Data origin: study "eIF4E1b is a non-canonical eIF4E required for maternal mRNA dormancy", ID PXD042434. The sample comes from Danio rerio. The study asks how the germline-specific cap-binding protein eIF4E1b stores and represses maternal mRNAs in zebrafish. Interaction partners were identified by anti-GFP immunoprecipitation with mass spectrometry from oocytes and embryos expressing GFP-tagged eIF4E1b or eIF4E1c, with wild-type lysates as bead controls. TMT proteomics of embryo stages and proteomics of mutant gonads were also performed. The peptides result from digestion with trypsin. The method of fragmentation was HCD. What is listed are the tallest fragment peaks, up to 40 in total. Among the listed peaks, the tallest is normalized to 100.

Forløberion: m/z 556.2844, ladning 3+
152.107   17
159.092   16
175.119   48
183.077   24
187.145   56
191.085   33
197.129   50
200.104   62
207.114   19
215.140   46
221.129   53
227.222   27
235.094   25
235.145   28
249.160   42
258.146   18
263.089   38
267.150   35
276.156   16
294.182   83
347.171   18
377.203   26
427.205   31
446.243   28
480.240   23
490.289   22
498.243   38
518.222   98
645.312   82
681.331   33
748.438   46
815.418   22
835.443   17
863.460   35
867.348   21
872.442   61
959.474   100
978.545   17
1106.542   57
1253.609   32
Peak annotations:
mz,ion
175.119,y1
427.205,y3
498.243,y4
645.312,y5
815.418,y7
872.442,y8
959.474,y9
480.240,y9++
1106.542,y10
1253.609,y11
215.140,b2
197.129,b2-H2O
187.145,a2
200.104,int(AQ)
347.171,int(AQF)
Possible peptides:
1. LTAQFFSGGIFAHDR: very strong, 99%
Protein match: Uncharacterized protein pbxip1a isoform X1 (pbxip1a, A0A8M2B630) | Location: 696-710